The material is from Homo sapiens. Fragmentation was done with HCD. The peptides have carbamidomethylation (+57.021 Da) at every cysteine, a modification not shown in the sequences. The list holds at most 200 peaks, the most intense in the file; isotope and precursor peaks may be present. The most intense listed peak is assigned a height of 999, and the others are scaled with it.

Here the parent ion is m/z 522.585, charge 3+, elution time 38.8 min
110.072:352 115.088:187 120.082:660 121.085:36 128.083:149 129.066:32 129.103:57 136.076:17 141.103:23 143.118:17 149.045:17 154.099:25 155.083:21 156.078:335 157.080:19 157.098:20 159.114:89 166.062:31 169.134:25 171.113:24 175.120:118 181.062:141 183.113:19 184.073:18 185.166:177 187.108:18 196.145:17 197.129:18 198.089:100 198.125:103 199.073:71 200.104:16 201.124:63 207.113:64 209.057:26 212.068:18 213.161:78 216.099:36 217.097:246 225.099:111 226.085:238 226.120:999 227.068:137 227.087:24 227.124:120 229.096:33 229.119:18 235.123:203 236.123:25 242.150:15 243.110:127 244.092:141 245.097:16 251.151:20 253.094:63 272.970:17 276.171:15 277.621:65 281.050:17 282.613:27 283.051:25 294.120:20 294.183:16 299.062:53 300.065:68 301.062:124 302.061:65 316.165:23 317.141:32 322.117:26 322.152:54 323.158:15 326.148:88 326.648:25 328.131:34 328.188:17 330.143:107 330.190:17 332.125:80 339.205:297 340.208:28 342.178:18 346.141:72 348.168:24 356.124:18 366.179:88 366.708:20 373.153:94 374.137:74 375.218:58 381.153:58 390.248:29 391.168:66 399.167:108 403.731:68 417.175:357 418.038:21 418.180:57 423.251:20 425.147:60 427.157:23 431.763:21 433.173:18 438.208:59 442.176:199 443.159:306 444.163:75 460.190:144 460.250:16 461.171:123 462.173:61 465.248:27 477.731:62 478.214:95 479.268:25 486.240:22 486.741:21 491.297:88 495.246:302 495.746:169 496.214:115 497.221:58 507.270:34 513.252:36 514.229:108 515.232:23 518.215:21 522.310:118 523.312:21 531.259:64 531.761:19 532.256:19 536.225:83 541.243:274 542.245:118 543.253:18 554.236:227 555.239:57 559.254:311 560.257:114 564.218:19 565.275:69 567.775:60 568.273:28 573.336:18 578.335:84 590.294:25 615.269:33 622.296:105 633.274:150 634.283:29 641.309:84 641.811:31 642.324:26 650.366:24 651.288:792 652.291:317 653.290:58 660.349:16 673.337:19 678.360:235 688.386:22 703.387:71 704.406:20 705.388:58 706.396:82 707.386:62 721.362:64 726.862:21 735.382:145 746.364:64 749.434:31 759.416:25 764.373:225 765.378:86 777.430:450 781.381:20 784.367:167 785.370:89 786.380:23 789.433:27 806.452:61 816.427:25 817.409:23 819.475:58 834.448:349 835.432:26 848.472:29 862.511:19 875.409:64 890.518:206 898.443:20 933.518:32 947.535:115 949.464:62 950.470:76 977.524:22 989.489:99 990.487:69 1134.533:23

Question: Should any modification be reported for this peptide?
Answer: None.

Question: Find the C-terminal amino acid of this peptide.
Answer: H, histidine.

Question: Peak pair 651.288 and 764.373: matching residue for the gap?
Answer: They sit 113.085 apart, and that matches leucine or isoleucine (L/I) (residue mass 113.084).

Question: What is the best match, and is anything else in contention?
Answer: QDFSVPQLPHSSSH
Estimated probability: 0.99

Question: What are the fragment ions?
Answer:
110.07 → H immonium
120.08 → F immonium
121.09 → F immonium iso1
156.08 → y1+
157.08 → y1+ iso1
159.11 → internal SV-CO
169.13 → internal VP-CO
187.11 → internal SV
197.13 → internal VP
198.13 → internal PQ-CO
216.10 → a2+
225.10 → y2-H2O+
226.09 → b2-H2O+
226.12 → internal PQ
227.07 → b2-NH3+
227.09 → b2-H2O+ iso1
227.12 → internal PQ iso1
242.15 → internal QL
243.11 → y2+
244.09 → b2+
245.10 → b2+ iso1
277.62 → y5++
317.14 → y6-H2O++
322.15 → internal PHS
323.16 → internal PHS iso1
326.15 → y6++
326.65 → y6++ iso1
330.14 → y3+
339.21 → internal PQL
340.21 → internal PQL iso1
373.15 → b3-H2O+
374.14 → b3-NH3+
391.17 → b3+
399.17 → y4-H2O+
417.18 → y4+
418.18 → y4+ iso1
438.21 → y8-NH3++
460.19 → b4-H2O+
461.17 → b4-NH3+
462.17 → b4-NH3+ iso1
486.24 → y9-H2O++
486.74 → y9-H2O++ iso1
495.25 → y9++
495.75 → y9++ iso1
496.21 → internal PHSSS
497.22 → internal PHSSS iso1
536.23 → y5-H2O+
554.24 → y5+
555.24 → y5+ iso1
559.25 → b5-H2O+
560.26 → b5-H2O+ iso1
633.27 → y6-H2O+
634.28 → y6-H2O+ iso1
651.29 → y6+
652.29 → y6+ iso1
653.29 → y6+ iso2
660.35 → internal PQLPHS
746.36 → y7-H2O+
764.37 → y7+
765.38 → y7+ iso1
784.37 → b7-H2O+
785.37 → b7-H2O+ iso1
786.38 → b7-H2O+ iso2
875.41 → y8-NH3+
898.44 → b8-NH3+
989.49 → y9+
990.49 → y9+ iso1